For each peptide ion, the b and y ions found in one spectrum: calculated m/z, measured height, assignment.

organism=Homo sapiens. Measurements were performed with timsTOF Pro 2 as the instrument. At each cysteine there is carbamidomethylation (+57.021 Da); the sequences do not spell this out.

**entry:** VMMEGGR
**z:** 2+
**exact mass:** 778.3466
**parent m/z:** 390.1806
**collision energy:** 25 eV
(231.116, 3) = b2; (289.162, 25) = y3; (418.204, 38) = y4; (549.245, 100) = y5; (680.285, 61) = y6

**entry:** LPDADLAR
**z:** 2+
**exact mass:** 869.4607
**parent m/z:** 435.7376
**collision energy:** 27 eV
(359.240, 20) = y3; (474.267, 18) = y4; (512.235, 26) = b5; (545.304, 46) = y5; (660.331, 100) = y6; (757.384, 62) = y7

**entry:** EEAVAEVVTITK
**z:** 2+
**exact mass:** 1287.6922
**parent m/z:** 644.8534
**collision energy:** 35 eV
(248.160, 12) = y2; (259.092, 89) = b2; (330.130, 98) = b3; (361.245, 30) = y3; (429.198, 6) = b4; (462.292, 59) = y4
(500.235, 17) = b5; (561.361, 60) = y5; (629.278, 12) = b6; (660.429, 42) = y6; (728.346, 6) = b7; (789.472, 100) = y7
(860.509, 57) = y8; (928.462, 17) = b9; (959.577, 7) = y9; (1030.614, 21) = y10

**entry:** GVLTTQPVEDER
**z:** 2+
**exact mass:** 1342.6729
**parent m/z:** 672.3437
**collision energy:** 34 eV
(270.181, 55) = b3; (304.162, 98) = y2; (371.229, 25) = b4; (419.188, 42) = y3; (548.231, 19) = y4; (600.335, 57) = b6
(647.299, 18) = y5; (744.352, 100) = y6; (872.411, 18) = y7; (973.458, 28) = y8; (1074.506, 21) = y9

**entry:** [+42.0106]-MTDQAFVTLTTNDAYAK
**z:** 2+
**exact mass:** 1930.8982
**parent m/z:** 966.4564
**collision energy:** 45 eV
(275.106, 31) = b2; (381.213, 43) = y3; (390.133, 45) = b3; (452.250, 12) = y4; (518.192, 28) = b4; (589.229, 100) = b5
(681.320, 43) = y6; (736.297, 31) = b6; (782.368, 32) = y7; (835.365, 30) = b7; (883.416, 41) = y8; (936.413, 12) = b8
(996.500, 27) = y9; (1097.547, 31) = y10; (1150.545, 10) = b10; (1196.616, 12) = y11; (1414.721, 10) = y13